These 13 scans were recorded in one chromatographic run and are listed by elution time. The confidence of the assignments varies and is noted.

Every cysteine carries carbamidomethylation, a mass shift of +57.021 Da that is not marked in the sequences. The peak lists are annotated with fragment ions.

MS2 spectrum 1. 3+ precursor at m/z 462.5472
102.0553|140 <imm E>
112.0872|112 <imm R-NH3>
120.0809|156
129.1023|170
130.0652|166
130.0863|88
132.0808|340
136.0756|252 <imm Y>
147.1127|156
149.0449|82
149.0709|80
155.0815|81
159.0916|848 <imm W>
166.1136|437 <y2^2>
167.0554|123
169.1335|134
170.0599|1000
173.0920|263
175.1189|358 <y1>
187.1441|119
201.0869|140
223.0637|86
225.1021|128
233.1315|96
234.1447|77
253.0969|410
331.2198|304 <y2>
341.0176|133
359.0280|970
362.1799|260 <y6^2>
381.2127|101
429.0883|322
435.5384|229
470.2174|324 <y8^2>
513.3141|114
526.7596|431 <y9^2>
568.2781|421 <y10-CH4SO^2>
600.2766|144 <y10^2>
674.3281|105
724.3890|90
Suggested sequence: WM[+15.9949]ISEGYGDRR
Posterior probability: 99%

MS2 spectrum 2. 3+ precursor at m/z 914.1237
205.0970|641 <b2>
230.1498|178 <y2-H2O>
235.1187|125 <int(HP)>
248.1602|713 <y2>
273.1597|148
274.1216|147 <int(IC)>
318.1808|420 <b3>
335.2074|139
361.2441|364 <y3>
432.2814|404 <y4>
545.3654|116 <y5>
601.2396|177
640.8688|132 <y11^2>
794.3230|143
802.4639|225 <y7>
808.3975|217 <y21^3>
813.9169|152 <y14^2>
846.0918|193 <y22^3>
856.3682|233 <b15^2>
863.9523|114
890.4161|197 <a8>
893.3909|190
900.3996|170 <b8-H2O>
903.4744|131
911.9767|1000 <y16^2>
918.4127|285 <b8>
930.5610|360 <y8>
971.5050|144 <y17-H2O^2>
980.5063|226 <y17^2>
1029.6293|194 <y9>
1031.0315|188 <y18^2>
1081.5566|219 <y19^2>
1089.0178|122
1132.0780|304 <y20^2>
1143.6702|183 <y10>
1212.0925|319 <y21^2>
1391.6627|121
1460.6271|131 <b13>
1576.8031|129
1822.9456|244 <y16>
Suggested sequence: GFICTTTHPVGCEHNVKEQIALTK
Posterior probability: 99%

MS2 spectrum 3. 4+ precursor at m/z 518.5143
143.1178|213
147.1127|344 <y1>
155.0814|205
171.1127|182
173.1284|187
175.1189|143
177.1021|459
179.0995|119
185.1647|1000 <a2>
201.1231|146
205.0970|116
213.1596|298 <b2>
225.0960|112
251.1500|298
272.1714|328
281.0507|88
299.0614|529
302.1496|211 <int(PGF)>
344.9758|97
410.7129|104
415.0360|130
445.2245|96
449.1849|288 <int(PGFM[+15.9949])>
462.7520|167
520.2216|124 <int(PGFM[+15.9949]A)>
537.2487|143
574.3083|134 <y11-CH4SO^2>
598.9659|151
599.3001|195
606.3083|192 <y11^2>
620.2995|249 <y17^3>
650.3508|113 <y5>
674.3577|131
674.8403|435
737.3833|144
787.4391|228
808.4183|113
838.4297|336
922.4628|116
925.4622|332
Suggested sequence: VIPGFM[+15.9949]AQGGGFDKDM[+15.9949]LKK
Posterior probability: 60%

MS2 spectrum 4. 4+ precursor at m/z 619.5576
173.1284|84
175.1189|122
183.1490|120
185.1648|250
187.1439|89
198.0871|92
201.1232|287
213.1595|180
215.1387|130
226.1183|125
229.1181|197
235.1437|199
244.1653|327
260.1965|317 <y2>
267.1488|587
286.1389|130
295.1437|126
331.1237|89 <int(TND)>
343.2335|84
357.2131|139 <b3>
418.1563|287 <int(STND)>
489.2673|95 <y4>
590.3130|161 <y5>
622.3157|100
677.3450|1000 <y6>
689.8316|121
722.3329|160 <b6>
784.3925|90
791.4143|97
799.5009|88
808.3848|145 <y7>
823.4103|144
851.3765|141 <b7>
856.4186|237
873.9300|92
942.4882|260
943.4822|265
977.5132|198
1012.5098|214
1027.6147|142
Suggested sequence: KVESYDEFNKLVNTMSTNDIK
Posterior probability: 90%

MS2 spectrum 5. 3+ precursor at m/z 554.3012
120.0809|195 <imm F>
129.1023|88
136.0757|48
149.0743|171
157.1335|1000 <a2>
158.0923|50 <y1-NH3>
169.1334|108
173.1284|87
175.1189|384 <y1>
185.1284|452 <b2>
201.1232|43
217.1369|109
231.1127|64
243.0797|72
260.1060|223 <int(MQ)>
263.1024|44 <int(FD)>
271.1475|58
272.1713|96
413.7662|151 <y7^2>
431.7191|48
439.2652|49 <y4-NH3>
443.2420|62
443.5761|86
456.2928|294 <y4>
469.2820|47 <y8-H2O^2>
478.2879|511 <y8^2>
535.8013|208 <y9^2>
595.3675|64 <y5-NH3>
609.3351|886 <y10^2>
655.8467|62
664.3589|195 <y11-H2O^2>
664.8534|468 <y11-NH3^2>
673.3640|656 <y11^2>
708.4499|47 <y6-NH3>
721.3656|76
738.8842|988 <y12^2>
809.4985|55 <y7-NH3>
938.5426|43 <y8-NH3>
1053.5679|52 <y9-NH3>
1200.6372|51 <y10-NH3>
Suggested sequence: ALMQFDETLRPALR
Posterior probability: 99%

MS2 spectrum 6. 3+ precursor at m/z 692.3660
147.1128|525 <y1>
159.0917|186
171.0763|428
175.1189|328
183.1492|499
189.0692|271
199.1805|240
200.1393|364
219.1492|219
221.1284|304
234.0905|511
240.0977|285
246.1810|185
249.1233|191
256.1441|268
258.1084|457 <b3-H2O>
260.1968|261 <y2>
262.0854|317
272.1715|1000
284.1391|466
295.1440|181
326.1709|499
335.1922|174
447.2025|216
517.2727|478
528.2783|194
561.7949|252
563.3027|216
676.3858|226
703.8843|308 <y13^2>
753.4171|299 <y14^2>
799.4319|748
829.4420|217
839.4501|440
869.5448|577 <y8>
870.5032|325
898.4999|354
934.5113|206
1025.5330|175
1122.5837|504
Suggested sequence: SSTFFVADDVHPQTLAVIK
Posterior probability: 90%

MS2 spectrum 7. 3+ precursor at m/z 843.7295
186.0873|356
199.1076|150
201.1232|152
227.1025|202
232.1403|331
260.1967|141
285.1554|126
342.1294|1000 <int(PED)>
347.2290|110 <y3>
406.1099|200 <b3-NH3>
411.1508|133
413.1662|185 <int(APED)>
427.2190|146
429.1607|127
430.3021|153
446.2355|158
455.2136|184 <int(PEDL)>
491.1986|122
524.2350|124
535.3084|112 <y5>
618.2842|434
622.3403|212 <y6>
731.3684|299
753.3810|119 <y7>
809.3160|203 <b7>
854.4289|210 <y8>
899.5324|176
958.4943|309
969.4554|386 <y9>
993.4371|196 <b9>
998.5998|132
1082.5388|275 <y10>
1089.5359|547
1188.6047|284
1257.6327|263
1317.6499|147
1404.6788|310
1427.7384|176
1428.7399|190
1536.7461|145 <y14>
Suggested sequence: QM[+15.9949]M[+15.9949]IESGIAPEDLLDTMSSTTVK
Posterior probability: 90%

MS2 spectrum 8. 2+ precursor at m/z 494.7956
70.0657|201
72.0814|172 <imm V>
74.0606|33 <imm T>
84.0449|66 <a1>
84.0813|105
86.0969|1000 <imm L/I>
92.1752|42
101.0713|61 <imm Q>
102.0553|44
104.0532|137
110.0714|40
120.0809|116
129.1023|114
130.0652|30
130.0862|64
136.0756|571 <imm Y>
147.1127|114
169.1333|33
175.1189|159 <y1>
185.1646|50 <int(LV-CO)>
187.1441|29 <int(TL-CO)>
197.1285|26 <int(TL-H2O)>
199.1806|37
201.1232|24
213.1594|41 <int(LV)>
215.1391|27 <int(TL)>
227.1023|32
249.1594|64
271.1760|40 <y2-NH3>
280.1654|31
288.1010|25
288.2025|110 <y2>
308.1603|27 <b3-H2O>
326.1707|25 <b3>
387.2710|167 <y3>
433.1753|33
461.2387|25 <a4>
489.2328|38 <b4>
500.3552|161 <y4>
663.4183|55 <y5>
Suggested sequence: [-17.0265]-QTLYLVIR
Posterior probability: 99%

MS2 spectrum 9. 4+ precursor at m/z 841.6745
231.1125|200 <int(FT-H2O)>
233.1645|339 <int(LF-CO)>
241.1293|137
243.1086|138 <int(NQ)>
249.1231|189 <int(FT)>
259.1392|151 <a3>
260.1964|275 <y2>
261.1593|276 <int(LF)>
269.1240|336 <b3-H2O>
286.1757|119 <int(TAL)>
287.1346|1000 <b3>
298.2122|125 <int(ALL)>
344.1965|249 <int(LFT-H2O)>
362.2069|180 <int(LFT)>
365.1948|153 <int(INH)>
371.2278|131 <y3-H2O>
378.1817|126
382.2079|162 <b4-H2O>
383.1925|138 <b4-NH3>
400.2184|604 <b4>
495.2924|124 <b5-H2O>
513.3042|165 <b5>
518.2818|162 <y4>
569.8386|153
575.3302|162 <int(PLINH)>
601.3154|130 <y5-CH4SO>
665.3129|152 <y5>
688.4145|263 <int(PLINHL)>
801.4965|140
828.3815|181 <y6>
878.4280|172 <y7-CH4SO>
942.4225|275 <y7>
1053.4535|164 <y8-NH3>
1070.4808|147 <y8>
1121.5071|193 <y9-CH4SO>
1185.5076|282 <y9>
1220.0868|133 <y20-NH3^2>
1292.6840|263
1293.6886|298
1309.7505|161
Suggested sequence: NTALLFTFPLINHLINNNQDQNYM[+15.9949]EEIK
Posterior probability: 90%

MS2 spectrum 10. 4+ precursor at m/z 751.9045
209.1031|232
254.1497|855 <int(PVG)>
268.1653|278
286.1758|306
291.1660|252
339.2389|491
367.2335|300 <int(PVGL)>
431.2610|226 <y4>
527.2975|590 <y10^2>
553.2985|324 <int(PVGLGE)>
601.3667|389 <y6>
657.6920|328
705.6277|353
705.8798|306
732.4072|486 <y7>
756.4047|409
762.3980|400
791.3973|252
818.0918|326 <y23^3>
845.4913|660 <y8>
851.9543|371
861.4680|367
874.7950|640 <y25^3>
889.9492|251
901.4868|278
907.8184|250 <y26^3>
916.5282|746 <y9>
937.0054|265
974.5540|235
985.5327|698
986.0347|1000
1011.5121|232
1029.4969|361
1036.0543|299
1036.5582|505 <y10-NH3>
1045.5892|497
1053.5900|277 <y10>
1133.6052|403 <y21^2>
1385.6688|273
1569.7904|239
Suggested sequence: SVPVGLGEPVFDRLDADIAHALMGINAVK
Posterior probability: 90%

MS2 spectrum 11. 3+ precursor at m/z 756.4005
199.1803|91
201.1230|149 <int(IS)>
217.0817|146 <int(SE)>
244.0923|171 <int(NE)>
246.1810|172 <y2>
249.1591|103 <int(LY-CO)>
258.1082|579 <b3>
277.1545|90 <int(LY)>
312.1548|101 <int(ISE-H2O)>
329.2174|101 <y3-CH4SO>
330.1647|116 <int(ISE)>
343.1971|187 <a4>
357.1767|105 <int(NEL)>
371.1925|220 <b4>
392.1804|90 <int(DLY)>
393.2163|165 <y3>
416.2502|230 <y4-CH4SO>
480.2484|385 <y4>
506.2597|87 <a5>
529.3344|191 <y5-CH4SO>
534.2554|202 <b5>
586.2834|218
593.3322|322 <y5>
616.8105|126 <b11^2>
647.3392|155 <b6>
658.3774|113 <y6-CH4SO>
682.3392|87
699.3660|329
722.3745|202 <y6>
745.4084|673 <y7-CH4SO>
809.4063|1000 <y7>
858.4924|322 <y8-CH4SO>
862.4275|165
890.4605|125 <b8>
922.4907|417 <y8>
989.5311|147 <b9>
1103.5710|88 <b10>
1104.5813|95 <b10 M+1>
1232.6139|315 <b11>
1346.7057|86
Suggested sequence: AADLYLKDVNELISELSM[+15.9949]VK
Posterior probability: 99%

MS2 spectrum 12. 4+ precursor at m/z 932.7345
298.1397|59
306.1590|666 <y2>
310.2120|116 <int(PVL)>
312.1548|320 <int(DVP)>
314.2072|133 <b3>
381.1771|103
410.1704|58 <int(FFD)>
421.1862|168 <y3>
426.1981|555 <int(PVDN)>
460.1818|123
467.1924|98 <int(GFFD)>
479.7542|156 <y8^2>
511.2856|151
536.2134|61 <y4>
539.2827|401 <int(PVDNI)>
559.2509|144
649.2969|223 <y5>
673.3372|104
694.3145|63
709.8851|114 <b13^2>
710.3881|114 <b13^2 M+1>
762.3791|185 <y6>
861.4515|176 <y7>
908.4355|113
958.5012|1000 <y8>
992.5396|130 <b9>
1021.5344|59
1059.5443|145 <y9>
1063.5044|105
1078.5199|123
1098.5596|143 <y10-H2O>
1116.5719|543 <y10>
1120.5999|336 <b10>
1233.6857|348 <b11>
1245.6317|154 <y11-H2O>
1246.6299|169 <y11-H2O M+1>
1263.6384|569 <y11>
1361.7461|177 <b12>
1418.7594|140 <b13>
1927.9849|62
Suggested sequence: VLTIDLHAEQIQGFFDVPVDNIFGTPVLLDDMR
Posterior probability: 99%

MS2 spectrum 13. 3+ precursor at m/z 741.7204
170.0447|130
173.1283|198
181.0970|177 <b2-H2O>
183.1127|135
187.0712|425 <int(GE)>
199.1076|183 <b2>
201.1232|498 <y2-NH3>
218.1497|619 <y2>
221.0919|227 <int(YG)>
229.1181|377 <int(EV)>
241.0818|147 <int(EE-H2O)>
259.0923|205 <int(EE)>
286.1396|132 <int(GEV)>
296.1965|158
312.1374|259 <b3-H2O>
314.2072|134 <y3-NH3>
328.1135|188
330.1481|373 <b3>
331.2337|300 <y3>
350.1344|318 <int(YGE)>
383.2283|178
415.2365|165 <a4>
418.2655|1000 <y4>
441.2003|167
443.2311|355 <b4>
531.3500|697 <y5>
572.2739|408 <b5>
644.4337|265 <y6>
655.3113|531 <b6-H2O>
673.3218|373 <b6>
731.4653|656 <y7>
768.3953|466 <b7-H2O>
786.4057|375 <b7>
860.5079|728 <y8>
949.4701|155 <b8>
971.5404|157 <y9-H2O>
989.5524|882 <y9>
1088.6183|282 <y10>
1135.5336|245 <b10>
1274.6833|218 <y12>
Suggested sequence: PTMIETLYGEVEESILSIAK
Posterior probability: 99%

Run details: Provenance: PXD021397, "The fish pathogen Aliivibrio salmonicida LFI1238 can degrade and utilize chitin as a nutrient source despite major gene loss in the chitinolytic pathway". The sample was taken from Aliivibrio salmonicida LFI1238. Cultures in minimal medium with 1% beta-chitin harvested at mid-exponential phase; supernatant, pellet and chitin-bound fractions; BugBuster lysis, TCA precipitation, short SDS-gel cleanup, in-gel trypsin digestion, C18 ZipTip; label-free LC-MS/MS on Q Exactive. The sample: strain: LFI1238; medium: minimal medium with 1% beta-chitin as sole carbon source; time: mid-exponential phase. The sample was digested using trypsin. Instrument: Q Exactive (fragmentation by HCD).